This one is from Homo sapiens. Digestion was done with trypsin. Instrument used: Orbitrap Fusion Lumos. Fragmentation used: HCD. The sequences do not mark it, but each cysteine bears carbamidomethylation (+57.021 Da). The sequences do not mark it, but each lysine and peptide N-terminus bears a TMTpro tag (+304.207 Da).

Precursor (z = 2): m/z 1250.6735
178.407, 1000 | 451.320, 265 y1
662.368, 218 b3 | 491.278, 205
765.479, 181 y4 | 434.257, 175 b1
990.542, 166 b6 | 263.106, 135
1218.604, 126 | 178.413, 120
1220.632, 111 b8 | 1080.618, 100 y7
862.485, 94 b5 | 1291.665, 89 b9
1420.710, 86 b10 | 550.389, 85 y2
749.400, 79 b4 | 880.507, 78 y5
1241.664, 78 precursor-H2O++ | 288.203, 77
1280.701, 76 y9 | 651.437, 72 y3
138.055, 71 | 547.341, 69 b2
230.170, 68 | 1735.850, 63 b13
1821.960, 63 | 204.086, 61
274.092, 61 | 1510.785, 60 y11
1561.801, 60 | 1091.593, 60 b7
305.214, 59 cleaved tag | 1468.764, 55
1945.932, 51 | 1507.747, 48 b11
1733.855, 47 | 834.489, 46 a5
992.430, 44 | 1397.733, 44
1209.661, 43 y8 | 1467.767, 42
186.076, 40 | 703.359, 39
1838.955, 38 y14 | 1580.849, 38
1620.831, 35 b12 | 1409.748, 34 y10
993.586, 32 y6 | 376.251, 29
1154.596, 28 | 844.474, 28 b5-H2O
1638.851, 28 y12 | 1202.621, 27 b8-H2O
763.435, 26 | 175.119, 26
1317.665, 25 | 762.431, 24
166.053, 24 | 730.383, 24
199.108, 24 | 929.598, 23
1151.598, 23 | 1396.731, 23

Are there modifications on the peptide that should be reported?
No, none to report.

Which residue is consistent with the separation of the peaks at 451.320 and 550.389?
Between the peaks lies a gap of 99.069, matching valine (V), for which the residue mass is 99.068.

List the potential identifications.
#1 ELDSLQTEAESLDNTVK: firm

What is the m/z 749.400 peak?
That peak, m/z 749.400, is b4: the first 4 residues (ELDS), charge 1+.

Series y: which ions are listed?
y1, y2, y3, y4, y5, y6, y7, y8, y9, y10, y11, y12 and y14.